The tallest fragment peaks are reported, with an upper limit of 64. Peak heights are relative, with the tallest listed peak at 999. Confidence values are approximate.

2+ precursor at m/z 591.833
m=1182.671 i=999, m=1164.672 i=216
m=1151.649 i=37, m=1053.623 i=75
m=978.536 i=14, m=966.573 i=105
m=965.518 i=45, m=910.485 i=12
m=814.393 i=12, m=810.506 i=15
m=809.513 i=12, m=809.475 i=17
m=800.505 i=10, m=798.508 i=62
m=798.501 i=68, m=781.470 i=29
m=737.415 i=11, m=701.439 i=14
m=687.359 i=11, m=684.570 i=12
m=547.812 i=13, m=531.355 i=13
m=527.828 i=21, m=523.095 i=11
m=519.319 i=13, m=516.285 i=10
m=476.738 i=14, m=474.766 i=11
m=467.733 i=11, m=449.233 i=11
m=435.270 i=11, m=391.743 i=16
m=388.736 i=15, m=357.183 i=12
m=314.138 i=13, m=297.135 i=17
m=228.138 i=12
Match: ESPAPGIISRR - 0.99
Mods: none
Share of listed intensity explained: 16%
From protein: ATP synthase subunit alpha, chloroplastic (atpA, P56757)
Organism: Arabidopsis thaliana
Termini: one end was not made by the enzyme
Peak assignments:
314.138  b3
435.270  y8 2+
701.439  y6
781.470  y7-NH3
798.501  y7
966.573  y9
1053.623  y10

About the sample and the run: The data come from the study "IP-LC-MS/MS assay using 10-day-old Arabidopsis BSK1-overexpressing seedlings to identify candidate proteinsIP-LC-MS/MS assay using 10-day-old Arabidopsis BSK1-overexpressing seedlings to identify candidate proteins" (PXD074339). Material from Arabidopsis thaliana was analysed. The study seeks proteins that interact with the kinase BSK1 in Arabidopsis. Seedling proteins extracted in sucrose/Tris buffer, anti-GFP magnetic bead immunoprecipitation, DTT reduction, iodoacetamide alkylation, trypsin digestion; Easy-nLC 1200 coupled to timsTOF Pro LC-MS/MS. Experimental condition: material: seedlings; time: 10 days; extract: anti-GFP immunoprecipitation. The digestion used trypsin. Instrument: timsTOF Pro, CID.